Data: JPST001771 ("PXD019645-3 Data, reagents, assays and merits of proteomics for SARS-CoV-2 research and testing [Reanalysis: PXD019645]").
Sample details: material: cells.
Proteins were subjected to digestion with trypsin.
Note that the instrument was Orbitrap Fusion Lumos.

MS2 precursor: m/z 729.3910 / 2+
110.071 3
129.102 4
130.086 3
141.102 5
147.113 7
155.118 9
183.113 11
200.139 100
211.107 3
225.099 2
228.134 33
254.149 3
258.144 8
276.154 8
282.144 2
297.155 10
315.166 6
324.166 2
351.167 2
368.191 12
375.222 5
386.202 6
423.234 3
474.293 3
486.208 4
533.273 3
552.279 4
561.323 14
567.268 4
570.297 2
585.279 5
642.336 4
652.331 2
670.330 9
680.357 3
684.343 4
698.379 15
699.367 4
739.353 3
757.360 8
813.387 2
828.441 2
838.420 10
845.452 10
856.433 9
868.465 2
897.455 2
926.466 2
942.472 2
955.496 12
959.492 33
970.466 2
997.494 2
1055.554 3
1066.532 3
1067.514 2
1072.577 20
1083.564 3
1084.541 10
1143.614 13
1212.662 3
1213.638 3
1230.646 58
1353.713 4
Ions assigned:
- y1, 147.113
- y2, 276.154
- y3, 375.222
- y4, 474.293
- y5, 561.323
- y6, 698.379
- y7, 845.452
- y7^2, 423.234
- y8, 959.492
- y9, 1072.577
- y10, 1143.614
- y11, 1230.646
- b2, 228.134
- b3, 315.166
- b4, 386.202
- b8, 897.455
- b10, 1083.564
- y1-H2O, 129.102
- y1-NH3, 130.086
- y2-H2O, 258.144
- y8-NH3, 942.472
- y9-NH3, 1055.554
- b2-NH3, 211.107
- b3-H2O, 297.155
- b4-H2O, 368.191
- b10-NH3, 1066.532
- b10-H2O^2, 533.273
- a2, 200.139
- int(HS), 225.099
- int(HSV), 324.166
- int(NFHS), 486.208
- imm(H), 110.071
Putative peptide: NISAINFHSVVEK
Match probability: 99%
Other candidates: none
Molecular formula: C65H104N18O20; Calculated mass: 1456.7674 Da; Bonds covered: 11 of 12; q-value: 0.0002